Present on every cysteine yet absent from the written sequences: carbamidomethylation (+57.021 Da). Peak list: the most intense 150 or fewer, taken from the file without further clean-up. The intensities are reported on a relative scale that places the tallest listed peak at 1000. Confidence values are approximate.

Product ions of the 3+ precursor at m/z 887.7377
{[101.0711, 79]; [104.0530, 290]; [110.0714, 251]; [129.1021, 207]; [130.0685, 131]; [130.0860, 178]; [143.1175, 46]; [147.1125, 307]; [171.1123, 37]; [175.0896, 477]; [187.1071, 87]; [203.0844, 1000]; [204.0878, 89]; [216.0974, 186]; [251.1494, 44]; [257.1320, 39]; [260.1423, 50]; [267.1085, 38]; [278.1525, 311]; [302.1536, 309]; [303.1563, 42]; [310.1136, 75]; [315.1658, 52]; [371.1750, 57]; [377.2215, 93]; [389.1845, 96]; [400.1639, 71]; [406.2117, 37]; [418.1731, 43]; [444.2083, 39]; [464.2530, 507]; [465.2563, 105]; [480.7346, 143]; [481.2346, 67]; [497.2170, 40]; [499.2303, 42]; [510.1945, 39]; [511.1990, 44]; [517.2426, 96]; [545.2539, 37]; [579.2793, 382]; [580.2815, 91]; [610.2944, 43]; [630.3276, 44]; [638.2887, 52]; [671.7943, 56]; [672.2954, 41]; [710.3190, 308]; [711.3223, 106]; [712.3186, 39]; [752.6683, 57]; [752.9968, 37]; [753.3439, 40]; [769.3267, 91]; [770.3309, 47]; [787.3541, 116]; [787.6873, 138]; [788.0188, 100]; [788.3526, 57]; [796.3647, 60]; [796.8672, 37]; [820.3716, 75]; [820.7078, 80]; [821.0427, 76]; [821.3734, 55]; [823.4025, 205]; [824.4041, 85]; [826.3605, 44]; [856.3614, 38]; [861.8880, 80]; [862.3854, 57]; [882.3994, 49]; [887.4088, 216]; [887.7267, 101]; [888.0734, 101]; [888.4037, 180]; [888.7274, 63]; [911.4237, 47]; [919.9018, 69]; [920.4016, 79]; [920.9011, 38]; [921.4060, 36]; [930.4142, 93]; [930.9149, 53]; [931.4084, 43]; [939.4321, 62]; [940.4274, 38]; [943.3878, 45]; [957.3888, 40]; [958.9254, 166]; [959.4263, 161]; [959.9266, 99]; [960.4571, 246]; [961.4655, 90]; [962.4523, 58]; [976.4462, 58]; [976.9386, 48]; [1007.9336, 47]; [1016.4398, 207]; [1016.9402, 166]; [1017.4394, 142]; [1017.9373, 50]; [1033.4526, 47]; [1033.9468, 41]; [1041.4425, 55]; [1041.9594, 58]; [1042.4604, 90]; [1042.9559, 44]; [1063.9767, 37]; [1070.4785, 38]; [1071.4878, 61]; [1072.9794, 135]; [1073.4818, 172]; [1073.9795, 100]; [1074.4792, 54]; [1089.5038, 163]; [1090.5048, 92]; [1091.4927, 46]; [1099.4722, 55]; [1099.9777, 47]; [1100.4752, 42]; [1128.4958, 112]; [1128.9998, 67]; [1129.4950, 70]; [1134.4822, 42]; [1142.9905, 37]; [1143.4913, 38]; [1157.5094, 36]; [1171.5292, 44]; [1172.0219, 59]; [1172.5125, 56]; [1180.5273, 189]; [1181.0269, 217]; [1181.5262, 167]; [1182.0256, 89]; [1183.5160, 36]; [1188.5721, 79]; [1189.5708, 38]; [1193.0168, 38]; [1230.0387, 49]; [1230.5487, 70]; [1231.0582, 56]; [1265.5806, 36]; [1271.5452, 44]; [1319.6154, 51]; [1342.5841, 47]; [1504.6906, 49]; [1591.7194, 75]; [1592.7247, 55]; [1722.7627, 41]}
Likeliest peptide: MAVSQIDGHMSGQMVEHLMN[+0.9840]SVMK
ID confidence: 99%
Calculated mass: 2660.1889 Da; Matched intensity: 82%; Bond coverage: 22 of 23; Protein: A-kinase anchor protein 3 (AKAP3, O75969); Observed mass: 2660.191 Da
Fragment assignments: 101.07 Q immonium, 104.05 M immonium, 110.07 H immonium, 129.10 y1-H2O, 130.09 y1-NH3, 143.12 internal AV-CO, 147.11 y1, 171.11 internal AV, 175.09 a2, 187.11 internal VS, 203.08 b2, 204.09 b2 isotope, 216.10 internal SQ, 251.15 internal HL, 260.14 y2-H2O, 267.11 internal EH, 278.15 y2, 302.15 b3, 303.16 b3 isotope, 310.11 internal DGH, 315.17 internal VSQ, 371.18 b4-H2O, 377.22 y3, 389.18 b4, 444.21 internal SQID, 464.25 y4, 465.26 y4 isotope, 480.73 y8++, 481.23 y8++ isotope, 497.22 internal MVEH, 499.23 b5-H2O, 517.24 b5, 545.25 y9++, 579.28 y5, 580.28 y5 isotope, 630.33 b6, 671.79 b13++, 672.30 b13++ isotope, 710.32 y6, 711.32 y6 isotope, 787.35 y14-H2O++, 796.36 y14++, 796.87 y14++ isotope, 820.37 y22+++, 820.71 y22+++ isotope, 821.04 y22+++ 2nd isotope, 821.37 y22+++ 3rd isotope, 823.40 y7, 824.40 y7 isotope, 861.89 y15++, 862.39 y15++ isotope, 919.90 b17++, 920.40 b17++ isotope, 920.90 b17++ 2nd isotope, 921.41 b17++ 3rd isotope, 930.41 y16++, 930.91 y16++ isotope, 931.41 y16++ 2nd isotope, 939.43 b9, 940.43 b9 isotope, 958.93 y17++, 959.43 y17++ isotope, 959.93 y17++ 2nd isotope, 960.46 y8, 961.47 y8 isotope, 976.45 b18++, 1007.93 y18-NH3++, 1016.44 y18++, 1016.94 y18++ isotope, 1017.44 y18++ 2nd isotope, 1017.94 y18++ 3rd isotope, 1033.45 b19-NH3++, 1033.95 b19-NH3++ isotope, 1041.96 b19++, 1042.46 b19++ isotope, 1042.96 b19++ 2nd isotope, 1063.98 y19-H2O++, 1070.48 b10, 1071.49 y9-H2O, 1072.98 y19++, 1073.48 y19++ isotope, 1073.98 y19++ 2nd isotope, 1074.48 y19++ 3rd isotope, 1089.50 y9, 1090.50 y9 isotope, 1099.47 b20++, 1099.98 b20++ isotope, 1100.48 b20++ 2nd isotope, 1128.50 y20-NH3++, 1129.00 y20-NH3++ isotope, 1129.50 y20-NH3++ 2nd isotope, 1142.99 b21++, 1143.49 b21++ isotope, 1157.51 b11, 1180.53 y21++, 1181.03 y21++ isotope, 1181.53 y21++ 2nd isotope, 1182.03 y21++ 3rd isotope, 1183.52 b22-H2O++, 1188.57 y10, 1189.57 y10 isotope, 1265.58 y23++, 1319.62 y11, 1342.58 b13, 1504.69 y13, 1591.72 y14, 1592.72 y14 isotope, 1722.76 y15

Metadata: The origin of the sample is Homo sapiens. Proteins were digested with trypsin. Note that fragmentation was by HCD.